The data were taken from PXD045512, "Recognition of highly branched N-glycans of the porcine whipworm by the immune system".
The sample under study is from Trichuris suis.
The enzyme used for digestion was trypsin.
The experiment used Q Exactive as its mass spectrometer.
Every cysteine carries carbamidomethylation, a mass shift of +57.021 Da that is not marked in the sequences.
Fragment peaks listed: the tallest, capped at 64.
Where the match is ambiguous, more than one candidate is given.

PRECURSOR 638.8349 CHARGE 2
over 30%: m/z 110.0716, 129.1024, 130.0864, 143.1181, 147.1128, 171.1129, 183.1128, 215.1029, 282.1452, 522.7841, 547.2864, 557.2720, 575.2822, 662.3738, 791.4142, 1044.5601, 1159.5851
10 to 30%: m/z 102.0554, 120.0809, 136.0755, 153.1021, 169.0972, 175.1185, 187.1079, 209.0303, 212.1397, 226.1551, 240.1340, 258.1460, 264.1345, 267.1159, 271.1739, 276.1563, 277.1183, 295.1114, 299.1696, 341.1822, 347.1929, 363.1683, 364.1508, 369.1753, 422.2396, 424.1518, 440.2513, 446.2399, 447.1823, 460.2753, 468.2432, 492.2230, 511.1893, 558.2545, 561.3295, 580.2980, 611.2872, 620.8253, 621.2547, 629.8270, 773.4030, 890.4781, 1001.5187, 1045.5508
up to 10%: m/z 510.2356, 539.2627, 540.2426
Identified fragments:
147.1128,y1 +K
276.1563,y2 +E
347.1929,y3 +A
460.2753,y4 +L
561.3295,y5 +T
662.3738,y6 +T
791.4142,y7 +E
890.4781,y8 +V
215.1029,b2 +VD
1001.5187,b10
129.1024,y1-18
130.0864,y1-17
773.4030,y7-18
1044.5601,y10-18
1045.5508,y10-17
522.7841,y10-18^2
1159.5851,y11-18
580.2980,y11-18^2
369.1753,b4-18
468.2432,b5-18
187.1079,a2
258.1460,a3
629.8270,parent-18^2
102.0554,E immonium
Candidate peptides: {"VDATVETTLAEK": "99%"}
Formula: C54H93N13O22; Theoretical neutral mass: 1275.6558 Da; Intensity explained: 43%; Protein match: Protein disulfide-isomerase (M513_06612, A0A085N2H7); Location: 82-93; Organism: Trichuris suis